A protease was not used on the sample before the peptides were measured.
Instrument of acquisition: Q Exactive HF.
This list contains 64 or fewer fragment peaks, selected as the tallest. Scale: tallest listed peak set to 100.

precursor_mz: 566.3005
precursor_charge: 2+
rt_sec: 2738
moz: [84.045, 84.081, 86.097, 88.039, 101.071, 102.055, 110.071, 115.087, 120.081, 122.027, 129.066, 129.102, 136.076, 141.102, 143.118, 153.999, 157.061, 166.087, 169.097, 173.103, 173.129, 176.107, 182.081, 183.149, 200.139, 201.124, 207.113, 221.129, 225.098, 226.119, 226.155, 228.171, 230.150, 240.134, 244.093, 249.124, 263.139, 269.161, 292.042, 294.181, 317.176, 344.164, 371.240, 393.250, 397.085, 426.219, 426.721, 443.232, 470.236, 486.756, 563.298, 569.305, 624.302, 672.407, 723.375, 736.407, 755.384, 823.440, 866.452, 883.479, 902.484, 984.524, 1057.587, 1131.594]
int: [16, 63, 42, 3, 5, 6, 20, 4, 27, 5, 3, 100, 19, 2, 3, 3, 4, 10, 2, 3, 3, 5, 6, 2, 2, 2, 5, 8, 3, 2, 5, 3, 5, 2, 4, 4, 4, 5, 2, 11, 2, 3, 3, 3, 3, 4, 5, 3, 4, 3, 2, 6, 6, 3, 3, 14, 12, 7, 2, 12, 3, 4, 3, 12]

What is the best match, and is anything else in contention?
FTKWVNSHL
Certainty: secure

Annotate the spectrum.
y2 at 269.16, y4 at 470.24, y5 at 569.31, y6 at 755.38, y7 at 883.48, y8 at 984.52, b2 at 249.12, b4 at 563.30, y7-NH3 at 866.45, a2 at 221.13, precursor at 1131.59, imm K-NH3 at 84.08, imm L/I at 86.10, imm H at 110.07, imm F at 120.08

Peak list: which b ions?
b2 and b4.